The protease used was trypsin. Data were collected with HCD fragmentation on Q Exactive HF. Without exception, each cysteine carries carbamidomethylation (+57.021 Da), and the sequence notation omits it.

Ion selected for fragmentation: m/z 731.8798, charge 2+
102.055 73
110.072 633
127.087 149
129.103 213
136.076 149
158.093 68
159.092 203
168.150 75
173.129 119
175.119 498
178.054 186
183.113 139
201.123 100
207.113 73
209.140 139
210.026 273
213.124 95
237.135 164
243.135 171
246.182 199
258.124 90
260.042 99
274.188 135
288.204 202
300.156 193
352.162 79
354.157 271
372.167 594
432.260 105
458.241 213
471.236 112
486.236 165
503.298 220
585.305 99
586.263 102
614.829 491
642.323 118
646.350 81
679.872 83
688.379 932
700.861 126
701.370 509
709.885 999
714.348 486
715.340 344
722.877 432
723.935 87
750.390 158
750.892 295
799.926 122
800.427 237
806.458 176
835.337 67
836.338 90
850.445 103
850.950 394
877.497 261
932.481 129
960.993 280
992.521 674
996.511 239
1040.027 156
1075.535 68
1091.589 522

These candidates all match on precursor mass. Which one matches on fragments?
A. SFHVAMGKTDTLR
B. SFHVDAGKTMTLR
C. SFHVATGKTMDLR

(B)
How many b and y ions does each candidate match? 7 for A, 10 for B and 7 for C.

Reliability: 0.99
Annotation: y1 = 175.119, y2 = 288.204, y7 = 806.458, y8 = 877.497, y9 = 992.521, y10 = 1091.589, y11^2 = 614.829, b3 = 372.167, b4 = 471.236, b5 = 586.263, y1-17 = 158.093, b3-18 = 354.157, a2 = 207.113, parent-18^2 = 722.877, int. HVD = 352.162, imm(H) = 110.072